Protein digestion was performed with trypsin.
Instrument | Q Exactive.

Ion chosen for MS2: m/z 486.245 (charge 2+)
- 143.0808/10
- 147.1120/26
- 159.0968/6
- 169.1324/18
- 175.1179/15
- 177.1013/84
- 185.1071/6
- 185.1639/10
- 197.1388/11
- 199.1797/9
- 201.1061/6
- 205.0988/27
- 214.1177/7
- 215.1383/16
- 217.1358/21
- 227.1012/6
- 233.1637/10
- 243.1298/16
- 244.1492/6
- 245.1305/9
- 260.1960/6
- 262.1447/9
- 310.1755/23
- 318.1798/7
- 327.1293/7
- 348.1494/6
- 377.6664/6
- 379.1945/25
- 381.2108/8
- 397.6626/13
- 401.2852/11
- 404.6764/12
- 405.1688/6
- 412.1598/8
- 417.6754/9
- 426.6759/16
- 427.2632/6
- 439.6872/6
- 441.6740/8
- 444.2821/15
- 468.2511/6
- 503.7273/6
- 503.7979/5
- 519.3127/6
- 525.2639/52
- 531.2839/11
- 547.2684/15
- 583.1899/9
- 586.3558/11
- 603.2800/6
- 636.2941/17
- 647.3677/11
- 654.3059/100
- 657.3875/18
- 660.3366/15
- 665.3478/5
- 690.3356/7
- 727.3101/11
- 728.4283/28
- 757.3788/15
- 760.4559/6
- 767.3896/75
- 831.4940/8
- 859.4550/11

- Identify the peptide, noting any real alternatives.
  1. GFIEGSAYK (99%)

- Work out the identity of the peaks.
  147.11 (y1), 177.10 (a2), 205.10 (b2), 310.18 (y2), 318.18 (b3), 381.21 (y3), 525.26 (y5), 636.29 (y6-H2O), 654.31 (y6), 767.39 (y7)

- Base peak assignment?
  That's y6 at m/z 654.3059, in other words the last 6 residues (EGSAYK), charge 1+.